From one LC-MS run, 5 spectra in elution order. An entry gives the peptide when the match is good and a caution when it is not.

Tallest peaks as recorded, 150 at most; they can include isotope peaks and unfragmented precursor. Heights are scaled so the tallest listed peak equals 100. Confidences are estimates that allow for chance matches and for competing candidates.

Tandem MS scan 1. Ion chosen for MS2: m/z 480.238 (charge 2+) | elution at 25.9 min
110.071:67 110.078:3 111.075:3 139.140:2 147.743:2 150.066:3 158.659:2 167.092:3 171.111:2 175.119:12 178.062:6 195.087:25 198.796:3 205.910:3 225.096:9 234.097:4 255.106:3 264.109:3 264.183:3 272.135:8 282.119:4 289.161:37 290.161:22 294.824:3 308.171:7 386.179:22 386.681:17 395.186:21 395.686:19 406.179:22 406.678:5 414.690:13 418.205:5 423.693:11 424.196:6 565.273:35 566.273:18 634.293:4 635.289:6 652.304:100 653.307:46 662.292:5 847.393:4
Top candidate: IGHSFENR
How sure: confident, 99%
Share of listed intensity explained: 85% | Precursor neutral mass: 958.461 Da | Order not shown by the fragments: none
Peak annotations:
- y5, 652.304
- imm(H), 110.071
- y5 M+1, 653.307
- y2, 289.161
- y4, 565.273
- internal GH, 195.087
- y6-H2O++, 386.179
- b3-H2O, 290.161
- y6++, 395.186
- y6++ M+1, 395.686
- y4 M+1, 566.273
- y6-H2O++ M+1, 386.681
- y7-H2O++, 414.690
- y1, 175.119
- y7++, 423.693
- y2-NH3, 272.135
- b3, 308.171
- y7++ M+1, 424.196
- y3, 418.205
- y5-H2O, 634.293
- internal GHS, 282.119
- internal GHS-H2O, 264.109
- imm(H) M+1, 111.075
- internal GH-CO, 167.092
- b2, 171.111

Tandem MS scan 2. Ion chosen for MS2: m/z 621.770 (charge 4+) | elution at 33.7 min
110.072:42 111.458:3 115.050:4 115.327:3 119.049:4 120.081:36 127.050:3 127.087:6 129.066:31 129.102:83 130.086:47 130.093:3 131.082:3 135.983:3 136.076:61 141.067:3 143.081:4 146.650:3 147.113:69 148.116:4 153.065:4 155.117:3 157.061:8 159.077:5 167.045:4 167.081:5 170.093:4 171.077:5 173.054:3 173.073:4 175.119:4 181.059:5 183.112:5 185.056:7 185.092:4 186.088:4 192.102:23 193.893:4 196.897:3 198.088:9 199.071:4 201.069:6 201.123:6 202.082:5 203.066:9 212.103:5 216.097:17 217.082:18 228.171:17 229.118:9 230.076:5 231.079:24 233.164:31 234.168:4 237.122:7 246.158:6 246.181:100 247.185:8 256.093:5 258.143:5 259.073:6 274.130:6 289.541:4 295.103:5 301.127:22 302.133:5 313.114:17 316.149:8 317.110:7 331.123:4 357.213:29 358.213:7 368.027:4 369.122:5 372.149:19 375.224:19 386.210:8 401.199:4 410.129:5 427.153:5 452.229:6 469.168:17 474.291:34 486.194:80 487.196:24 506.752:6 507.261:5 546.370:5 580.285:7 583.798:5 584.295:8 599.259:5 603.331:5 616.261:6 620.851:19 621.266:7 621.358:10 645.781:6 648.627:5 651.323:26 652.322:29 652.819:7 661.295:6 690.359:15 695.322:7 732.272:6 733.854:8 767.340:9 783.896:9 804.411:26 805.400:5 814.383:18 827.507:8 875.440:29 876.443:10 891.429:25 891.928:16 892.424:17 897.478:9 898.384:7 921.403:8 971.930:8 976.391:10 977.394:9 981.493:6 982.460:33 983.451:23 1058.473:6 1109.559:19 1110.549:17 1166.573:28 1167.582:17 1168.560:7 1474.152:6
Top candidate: GASDN(deam)PC(cam)SEVYHGPHANSEVEVK
How sure: likely, 65%
Next best: GASDNPC(cam)SEVYHGPHANSEVEVK picked at isotope +1 - unlikely, 25%
Precursor neutral mass: 2483.051 Da
Peak annotations (top candidate):
- y2, 246.181
- y1-H2O, 129.102
- y1, 147.113
- imm(Y), 136.076
- y1-NH3, 130.086
- imm(H), 110.072
- y4, 474.291
- b2, 129.066
- y3-H2O, 357.213
- y8, 875.440
- y12++, 652.322
- y11, 1166.573
- y7, 804.411
- y16++, 891.429
- internal YH, 301.127
- y10, 1109.559
- y3, 375.224
- internal SE, 217.082
- b4-H2O, 313.114
- y11 M+1, 1167.582
- y2-H2O, 228.171
- y16++ M+2, 892.424
- b3, 216.097
- y16++ M+1, 891.928
- y6, 690.359
- y8 M+1, 876.443
- internal SD, 203.066
- internal EV, 229.118
- b3-H2O, 198.088
- internal SEV, 316.149
- y13++, 733.854
- y2 M+1, 247.185
- y12++ M+1, 652.819
- internal SD-H2O, 185.056
- y3-H2O M+1, 358.213
- internal EV-CO, 201.123
- y9++, 506.752
- internal AS, 159.077
- y11++, 583.798
- y5, 603.331
- internal NS, 202.082
- internal YH M+1, 302.133
- b4, 331.123
- internal SE-H2O, 199.071
- y1 M+1, 148.116
- internal AN, 186.088
- internal AS-CO, 131.082
- internal AS-H2O, 141.067

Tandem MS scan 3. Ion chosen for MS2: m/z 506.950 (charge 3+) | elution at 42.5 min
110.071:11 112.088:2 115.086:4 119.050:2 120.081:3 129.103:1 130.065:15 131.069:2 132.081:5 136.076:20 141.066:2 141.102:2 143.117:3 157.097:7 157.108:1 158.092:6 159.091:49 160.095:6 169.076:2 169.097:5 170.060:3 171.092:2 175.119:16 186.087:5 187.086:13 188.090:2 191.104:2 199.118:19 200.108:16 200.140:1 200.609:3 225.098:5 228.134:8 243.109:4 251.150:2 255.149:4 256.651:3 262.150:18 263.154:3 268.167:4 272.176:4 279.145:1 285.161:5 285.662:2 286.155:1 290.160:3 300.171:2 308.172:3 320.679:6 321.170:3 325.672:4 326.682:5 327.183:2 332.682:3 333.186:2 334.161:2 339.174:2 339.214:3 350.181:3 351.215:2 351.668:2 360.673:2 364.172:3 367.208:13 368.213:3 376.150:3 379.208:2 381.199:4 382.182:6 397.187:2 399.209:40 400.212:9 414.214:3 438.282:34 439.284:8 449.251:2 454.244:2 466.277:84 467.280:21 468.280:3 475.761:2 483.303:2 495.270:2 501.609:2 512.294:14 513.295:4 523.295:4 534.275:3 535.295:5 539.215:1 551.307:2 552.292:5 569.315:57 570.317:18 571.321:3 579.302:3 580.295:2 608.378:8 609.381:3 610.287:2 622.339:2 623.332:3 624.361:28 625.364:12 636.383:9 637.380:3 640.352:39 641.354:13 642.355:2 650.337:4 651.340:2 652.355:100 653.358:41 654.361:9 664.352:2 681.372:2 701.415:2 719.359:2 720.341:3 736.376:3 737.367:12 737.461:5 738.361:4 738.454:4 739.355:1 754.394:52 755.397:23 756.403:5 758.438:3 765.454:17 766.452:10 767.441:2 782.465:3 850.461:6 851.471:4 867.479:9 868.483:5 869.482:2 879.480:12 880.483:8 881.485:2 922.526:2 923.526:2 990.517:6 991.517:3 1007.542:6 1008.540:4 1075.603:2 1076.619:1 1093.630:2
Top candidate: (ac)-RPAVWLNAGIHSR
How sure: confident, 99%
Share of listed intensity explained: 79% | Precursor neutral mass: 1517.828 Da | Order not shown by the fragments: P2-A3
Peak annotations:
- b5, 652.355
- b4, 466.277
- y5, 569.315
- y7, 754.394
- imm(W), 159.091
- b5 M+1, 653.358
- y3, 399.209
- y6, 640.352
- a4, 438.282
- a5, 624.361
- y7 M+1, 755.397
- b4 M+1, 467.280
- b1, 199.118
- y2, 262.150
- y5 M+1, 570.317
- y1, 175.119
- y3++, 200.108
- y4, 512.294
- b3, 367.208
- y6 M+1, 641.354
- b7, 879.480
- y7-NH3, 737.367
- a5 M+1, 625.364
- imm(H), 110.071
- y3 M+1, 400.212
- y8, 867.479
- b5 M+2, 654.361
- a4 M+1, 439.284
- internal LN, 228.134
- b7 M+1, 880.483
- b9, 1007.542
- y3-NH3, 382.182
- y1-NH3, 158.092
- b9-NH3, 990.517
- y6++, 320.679
- imm(W) M+1, 160.095
- internal PA, 169.097
- y8 M+1, 868.483
- y5++, 285.161
- b5++, 326.682
- internal NA, 186.087
- y5-NH3, 552.292
- internal HS, 225.098
- y7 M+2, 756.403
- b9 M+1, 1008.540
- internal PAV, 268.167
- y4 M+1, 513.295
- internal NAG, 243.109
- internal WL-CO, 272.176
- y3-H2O, 381.199
- b9-NH3 M+1, 991.517
- internal GIH, 308.172
- y3++ M+1, 200.609
- b3 M+1, 368.213
- y5 M+2, 571.321
- b3-NH3, 350.181
- a3, 339.214
- y4++, 256.651
- b4 M+2, 468.280
- y2 M+1, 263.154
- internal WLN, 414.214
- internal PAVW, 454.244
- internal IH, 251.150
- b7 M+2, 881.485
- y4-NH3, 495.270
- y6-H2O, 622.339
- internal WL, 300.171
- internal PA-CO, 141.102
- y5-H2O, 551.307
- b5++ M+1, 327.183
- imm(R-NH3), 112.088
- y5++ M+1, 285.662
- b4-NH3, 449.251
- internal AGIH, 379.208
- b8++, 475.761
- b12-NH3++, 664.352
- y6 M+2, 642.355
- y3-H2O++, 191.104
- y8 M+2, 869.482
- internal PAVWLN, 681.372
- internal LN-CO, 200.140
- b2-NH3, 279.145
- internal VW, 286.155
- y1-H2O, 157.108

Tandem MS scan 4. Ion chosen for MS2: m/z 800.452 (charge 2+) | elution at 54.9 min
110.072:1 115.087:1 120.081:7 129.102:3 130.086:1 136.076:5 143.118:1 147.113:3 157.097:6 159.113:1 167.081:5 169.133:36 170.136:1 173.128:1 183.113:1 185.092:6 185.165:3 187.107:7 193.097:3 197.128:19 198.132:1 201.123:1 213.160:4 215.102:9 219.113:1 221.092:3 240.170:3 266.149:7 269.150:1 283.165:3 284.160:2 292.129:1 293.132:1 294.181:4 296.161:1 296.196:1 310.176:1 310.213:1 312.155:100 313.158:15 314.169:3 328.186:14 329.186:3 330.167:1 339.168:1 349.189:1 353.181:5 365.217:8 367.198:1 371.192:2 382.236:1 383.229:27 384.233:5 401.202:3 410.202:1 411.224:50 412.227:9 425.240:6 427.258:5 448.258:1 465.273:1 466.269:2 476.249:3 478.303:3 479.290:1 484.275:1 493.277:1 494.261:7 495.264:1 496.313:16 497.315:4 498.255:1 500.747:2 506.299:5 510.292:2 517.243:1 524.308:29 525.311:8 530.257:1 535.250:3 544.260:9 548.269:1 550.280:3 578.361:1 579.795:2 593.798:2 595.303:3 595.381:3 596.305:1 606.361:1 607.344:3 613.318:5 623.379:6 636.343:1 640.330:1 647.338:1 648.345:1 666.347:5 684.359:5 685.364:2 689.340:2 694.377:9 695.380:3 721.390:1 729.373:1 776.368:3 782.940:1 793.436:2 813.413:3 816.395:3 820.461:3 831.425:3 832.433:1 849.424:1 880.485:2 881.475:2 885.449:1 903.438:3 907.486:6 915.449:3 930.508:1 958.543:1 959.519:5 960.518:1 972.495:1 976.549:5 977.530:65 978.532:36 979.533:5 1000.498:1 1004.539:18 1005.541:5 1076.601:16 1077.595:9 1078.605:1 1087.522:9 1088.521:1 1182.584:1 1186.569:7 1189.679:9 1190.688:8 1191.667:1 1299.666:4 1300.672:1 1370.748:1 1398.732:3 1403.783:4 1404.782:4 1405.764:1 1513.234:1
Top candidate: PVDVLVPSVSLQ(deam)AFK
How sure: confident, 99%
Share of listed intensity explained: 75% | Precursor neutral mass: 1598.889 Da | Order not shown by the fragments: P1-V2, S8-V9
Peak annotations:
- b3, 312.155
- y9, 977.530
- b4, 411.224
- y9 M+1, 978.532
- a2, 169.133
- b5, 524.308
- a4, 383.229
- b2, 197.128
- y10, 1076.601
- a5, 496.313
- b3 M+1, 313.158
- internal DVL, 328.186
- y10 M+1, 1077.595
- y6, 694.377
- y11, 1189.679
- internal VD, 215.102
- b4 M+1, 412.227
- y11 M+1, 1190.688
- y3, 365.217
- b5 M+1, 525.311
- imm(F), 120.081
- y4, 494.261
- internal SV, 187.107
- internal PS, 185.092
- internal PS-CO, 157.097
- b6, 623.379
- y9 M+2, 979.533
- b5-H2O, 506.299
- y9-H2O, 959.519
- a4 M+1, 384.233
- internal VDVL, 427.258
- internal PSVSLQ(deam), 613.318
- internal PS-H2O, 167.081
- internal VL, 213.160
- y2, 294.181
- a5 M+1, 497.315
- y13, 1403.783
- y13 M+1, 1404.782
- y1, 147.113
- a6, 595.381
- internal VDV, 314.169
- internal DVL M+1, 329.186
- internal VL-CO, 185.165
- y4-H2O, 476.249
- y5, 607.344
- internal SLQ(deam)A, 401.202
- y1-H2O, 129.102
- y6 M+1, 695.380
- a3, 284.160
- internal PSVS, 371.192
- y8, 880.485
- y10 M+2, 1078.605
- y4 M+1, 495.264
- internal PSVSL, 484.275
- internal SL-H2O, 183.113
- y1-NH3, 130.086
- b2 M+1, 198.132
- internal LVP, 310.213
- a2 M+1, 170.136
- internal SL-CO, 173.128
- internal SL, 201.123
- internal SLQ(deam), 330.167
- internal AF, 219.113
- y9-H2O M+1, 960.518
- internal SV-CO, 159.113

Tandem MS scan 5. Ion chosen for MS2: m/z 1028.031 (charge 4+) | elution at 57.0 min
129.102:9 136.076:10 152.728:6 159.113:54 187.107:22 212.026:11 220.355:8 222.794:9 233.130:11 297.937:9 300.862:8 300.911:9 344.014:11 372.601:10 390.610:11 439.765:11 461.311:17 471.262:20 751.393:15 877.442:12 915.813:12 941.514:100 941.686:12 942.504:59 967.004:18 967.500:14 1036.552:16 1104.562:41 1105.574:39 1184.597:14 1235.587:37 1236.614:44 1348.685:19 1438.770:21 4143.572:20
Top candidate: SVVDFIQKHGNFKGFIDLHSYSQLLMYPYGYSVKK
How sure: possible, 60%
Precursor neutral mass: 4108.095 Da
Peak annotations:
- y8, 941.514
- a2, 159.113
- y9, 1104.562
- y9 M+1, 1105.574
- b2, 187.107
- y8++, 471.262
- y11, 1348.685
- b17++, 967.004
- y4, 461.311
- b9-H2O, 1036.552
- b17++ M+1, 967.500
- imm(Y), 136.076
- y1-H2O, 129.102

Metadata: The biological source of the sample is Homo sapiens. enzyme=trypsin. Ion dissociation was performed by HCD.